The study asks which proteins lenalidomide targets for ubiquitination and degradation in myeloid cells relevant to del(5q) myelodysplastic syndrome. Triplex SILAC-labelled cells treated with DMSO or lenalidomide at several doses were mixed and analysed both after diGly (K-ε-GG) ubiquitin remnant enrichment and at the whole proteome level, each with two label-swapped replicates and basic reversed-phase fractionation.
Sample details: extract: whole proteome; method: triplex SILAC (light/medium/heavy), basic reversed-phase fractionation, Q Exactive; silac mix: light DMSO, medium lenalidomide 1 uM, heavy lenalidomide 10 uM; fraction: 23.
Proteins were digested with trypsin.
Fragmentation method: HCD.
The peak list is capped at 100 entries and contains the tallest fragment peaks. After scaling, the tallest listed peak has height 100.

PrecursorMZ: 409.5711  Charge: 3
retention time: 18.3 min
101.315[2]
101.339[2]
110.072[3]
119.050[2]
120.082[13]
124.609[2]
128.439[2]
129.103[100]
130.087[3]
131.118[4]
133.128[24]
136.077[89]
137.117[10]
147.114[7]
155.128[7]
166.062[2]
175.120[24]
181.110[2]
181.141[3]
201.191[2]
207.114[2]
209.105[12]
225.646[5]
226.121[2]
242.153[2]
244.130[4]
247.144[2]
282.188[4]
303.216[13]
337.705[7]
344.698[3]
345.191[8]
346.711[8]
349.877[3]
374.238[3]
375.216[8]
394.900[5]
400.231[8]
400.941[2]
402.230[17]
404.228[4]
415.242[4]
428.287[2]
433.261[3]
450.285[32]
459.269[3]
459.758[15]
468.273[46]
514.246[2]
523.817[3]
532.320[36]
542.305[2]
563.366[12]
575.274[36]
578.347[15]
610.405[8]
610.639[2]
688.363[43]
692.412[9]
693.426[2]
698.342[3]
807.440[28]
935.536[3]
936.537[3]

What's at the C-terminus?
Residue: arginine (R).

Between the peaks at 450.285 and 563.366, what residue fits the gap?
The gap equals 113.081 and corresponds to leucine or isoleucine (L/I), which has a residue mass of 113.084.

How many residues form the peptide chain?
9 amino acid residues.

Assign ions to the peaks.
175.120: y1+; 303.216: y2+; 450.285: y3+; 225.646: y3++; 563.366: y4+; 282.188: y4++; 692.412: y5+; 346.711: y5++; 807.440: y6+; 404.228: y6++; 935.536: y7+; 468.273: y7++; 532.320: y8++; 433.261: y3-NH3+; 337.705: y5-H2O++; 459.269: y7-H2O++; 459.758: y7-NH3++; 244.130: int KD; 120.082: imm(F); 136.077: imm(Y); 936.537: y7+ isotope

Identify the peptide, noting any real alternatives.
YKKDELFKR (confident, 99%)

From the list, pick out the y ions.
y1, y2, y3, y4, y5, y6, y7 and y8.